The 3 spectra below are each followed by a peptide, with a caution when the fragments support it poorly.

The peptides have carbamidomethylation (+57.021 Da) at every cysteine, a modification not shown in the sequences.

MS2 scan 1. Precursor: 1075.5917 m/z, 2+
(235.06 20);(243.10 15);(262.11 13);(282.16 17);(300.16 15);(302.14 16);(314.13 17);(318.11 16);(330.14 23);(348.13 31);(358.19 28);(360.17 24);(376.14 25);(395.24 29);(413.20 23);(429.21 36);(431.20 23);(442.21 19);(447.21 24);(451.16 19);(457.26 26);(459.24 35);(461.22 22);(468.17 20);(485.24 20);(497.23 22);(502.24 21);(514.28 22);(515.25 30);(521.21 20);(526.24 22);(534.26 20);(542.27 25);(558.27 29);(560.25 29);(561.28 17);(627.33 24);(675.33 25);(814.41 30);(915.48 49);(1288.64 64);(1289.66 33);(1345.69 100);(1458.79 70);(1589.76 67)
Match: VLM[Oxidation]SLMIGPYLPFLVGLNR as its M+1 isotope, probability 99%
Modified residues: oxidation on M3
Backbone bonds with an ion: 10 of 18
Protein's organism: Sparus aurata
Annotated peaks:
360.17	b3
429.21	b4-18
442.21	y4-17
447.21	b4
459.24	y4
515.25	y9^2
542.27	b5-18
558.27	y5
560.25	b5
915.48	y8
1288.64	y11
1289.66	y11 iso1
1345.69	y12
1458.79	y13
1589.76	y14

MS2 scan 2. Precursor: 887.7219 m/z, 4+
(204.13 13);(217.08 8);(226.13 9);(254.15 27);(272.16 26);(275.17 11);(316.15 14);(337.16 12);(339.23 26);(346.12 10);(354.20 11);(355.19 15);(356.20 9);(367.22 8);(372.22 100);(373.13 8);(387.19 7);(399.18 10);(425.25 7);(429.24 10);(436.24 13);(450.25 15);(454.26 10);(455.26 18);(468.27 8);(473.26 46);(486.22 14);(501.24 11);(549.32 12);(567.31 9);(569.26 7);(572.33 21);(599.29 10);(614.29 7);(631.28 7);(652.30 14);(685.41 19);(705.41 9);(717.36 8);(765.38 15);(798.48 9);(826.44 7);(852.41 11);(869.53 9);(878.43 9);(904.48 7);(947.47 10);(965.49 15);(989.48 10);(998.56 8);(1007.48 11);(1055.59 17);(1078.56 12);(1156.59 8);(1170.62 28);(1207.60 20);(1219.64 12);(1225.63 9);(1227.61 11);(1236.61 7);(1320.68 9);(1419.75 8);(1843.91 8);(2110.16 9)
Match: LGTITVSEVAQHILELVTDETKN[Deamidated]GEALLVTPAGK, probability 98%
Modified residues: deamidation on N23
Backbone bonds with an ion: 16 of 33
Protein's organism: Sparus aurata
Annotated peaks:
204.13	y2
254.15	b3-18
272.16	b3
275.17	y3
354.20	y4-18
355.19	y4-17
367.22	b4-18
372.22	y4
373.13	y4 iso1
455.26	y5-18
468.27	b5-18
473.26	y5
486.22	b5
567.31	b6-18
572.33	y6
685.41	y7
765.38	y15^2 or y22-18^3
798.48	y8
869.53	y9
998.56	y10
1055.59	y11
1156.59	y22^2
1170.62	y12
1219.64	b12-17
1225.63	y23^2
1236.61	b12
1843.91	y18

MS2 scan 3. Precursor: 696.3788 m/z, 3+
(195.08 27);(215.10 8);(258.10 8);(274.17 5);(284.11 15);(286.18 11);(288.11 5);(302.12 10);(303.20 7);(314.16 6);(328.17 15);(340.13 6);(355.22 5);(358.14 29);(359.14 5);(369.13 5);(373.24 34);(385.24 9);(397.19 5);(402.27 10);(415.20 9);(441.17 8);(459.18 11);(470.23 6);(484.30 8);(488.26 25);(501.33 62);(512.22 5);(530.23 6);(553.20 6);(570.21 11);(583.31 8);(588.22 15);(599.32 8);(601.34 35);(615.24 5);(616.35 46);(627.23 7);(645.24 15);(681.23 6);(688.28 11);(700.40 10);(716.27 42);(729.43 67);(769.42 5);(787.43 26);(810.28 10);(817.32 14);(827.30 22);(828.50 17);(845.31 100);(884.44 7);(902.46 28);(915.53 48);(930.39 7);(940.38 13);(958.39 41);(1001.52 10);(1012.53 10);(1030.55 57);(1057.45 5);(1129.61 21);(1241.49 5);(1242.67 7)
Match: GQPRGGPPPERQINLSNIR as its M+1 isotope, probability 50% / TTKHFNDISNLIATEILR as its M+1 isotope, probability 15% / something unlisted, probability 35%
Annotated peaks (first sequence):
288.11	y2
385.24	y3-17
402.27	y3
415.20	y10^3 or y7^2
512.22	y13^3
553.20	b6
716.27	y6
729.43	b8-18
902.46	y16^2
1129.61	b11
1242.67	y10

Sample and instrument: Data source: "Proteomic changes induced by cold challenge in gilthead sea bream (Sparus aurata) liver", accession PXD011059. Sample from Sparus aurata. Proteins were digested with trypsin. What were the spectra measured on? Q-Tof Ultima. Fragment tolerance: 0.5 m/z.